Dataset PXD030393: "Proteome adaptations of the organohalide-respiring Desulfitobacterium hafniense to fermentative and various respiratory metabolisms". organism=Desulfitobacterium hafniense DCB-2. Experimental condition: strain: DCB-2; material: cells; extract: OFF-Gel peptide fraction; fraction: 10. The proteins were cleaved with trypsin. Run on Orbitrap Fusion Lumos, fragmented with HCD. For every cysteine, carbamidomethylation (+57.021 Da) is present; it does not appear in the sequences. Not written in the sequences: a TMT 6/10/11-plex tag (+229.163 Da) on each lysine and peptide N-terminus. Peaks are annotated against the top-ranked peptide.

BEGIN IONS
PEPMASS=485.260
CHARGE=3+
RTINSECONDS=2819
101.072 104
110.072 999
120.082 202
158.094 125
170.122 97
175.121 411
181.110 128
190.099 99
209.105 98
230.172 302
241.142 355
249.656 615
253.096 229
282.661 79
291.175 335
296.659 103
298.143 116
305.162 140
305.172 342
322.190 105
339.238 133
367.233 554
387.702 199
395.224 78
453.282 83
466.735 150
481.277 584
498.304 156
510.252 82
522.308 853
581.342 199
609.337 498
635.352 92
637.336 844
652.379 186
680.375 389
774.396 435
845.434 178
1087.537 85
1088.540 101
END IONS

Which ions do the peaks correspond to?
y1 (175.12); y2 (322.19); y4 (522.31); y5 (637.34); y6 (774.40); y6^2+ (387.70); y7 (845.43); y9 (1087.54); b1 (367.23); b2 (481.28); b2^2+ (241.14); b3 (609.34); b3^2+ (305.17); b4 (680.38); b6^2+ (466.74); b7^2+ (510.25); y1-NH3 (158.09); y2-NH3 (305.16); b3-NH3^2+ (296.66); a1 (339.24); a2 (453.28); a3 (581.34); a4 (652.38); int(AH-CO) (181.11); int(AH) (209.11); int(HD) (253.10); immonium Q (101.07); immonium H (110.07); immonium F (120.08); tag ion (230.17); y9 13C (1088.54)

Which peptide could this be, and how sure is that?
HNQAHDSLFR
Probability: 99%
Other candidates: -

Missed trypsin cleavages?
It has none.

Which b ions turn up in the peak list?
b1, b2, b3, b4, b6 and b7.